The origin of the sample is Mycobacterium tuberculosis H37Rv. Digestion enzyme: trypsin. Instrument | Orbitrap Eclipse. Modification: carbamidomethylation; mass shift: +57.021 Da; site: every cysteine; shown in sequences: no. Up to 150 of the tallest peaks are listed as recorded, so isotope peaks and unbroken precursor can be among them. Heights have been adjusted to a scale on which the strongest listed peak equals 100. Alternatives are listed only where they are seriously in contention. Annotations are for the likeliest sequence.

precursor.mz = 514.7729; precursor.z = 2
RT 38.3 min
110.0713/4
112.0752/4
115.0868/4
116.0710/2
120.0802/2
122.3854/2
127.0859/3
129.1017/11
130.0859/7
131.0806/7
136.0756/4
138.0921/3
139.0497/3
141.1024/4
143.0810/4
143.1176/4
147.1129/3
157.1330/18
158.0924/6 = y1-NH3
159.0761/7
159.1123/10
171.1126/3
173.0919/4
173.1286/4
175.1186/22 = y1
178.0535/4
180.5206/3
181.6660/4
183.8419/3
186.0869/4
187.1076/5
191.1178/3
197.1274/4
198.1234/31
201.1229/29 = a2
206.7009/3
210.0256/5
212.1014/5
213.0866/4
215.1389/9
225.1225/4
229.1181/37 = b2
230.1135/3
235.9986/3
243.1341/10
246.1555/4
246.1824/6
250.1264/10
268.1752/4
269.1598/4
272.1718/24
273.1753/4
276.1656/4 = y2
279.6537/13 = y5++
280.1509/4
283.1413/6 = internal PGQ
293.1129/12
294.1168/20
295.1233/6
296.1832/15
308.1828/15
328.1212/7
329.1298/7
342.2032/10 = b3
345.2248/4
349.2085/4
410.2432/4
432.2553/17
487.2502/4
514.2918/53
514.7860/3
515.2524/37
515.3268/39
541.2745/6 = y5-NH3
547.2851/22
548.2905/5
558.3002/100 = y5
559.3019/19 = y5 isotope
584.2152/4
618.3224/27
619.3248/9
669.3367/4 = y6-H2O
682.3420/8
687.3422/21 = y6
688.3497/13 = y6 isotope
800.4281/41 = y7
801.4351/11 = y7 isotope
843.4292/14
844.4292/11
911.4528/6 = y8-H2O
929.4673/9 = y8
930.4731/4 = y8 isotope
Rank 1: VELEPGQTR
Confidence in the match: 99%
Mods: none
Elemental formula: C43H73N13O16
Calculated mass: 1027.5298 Da
Mass error: +1.4 ppm
Cleavages seen: 6 of 8
Taxon: Mycobacterium tuberculosis
Residues the ladder does not order: P5-Q7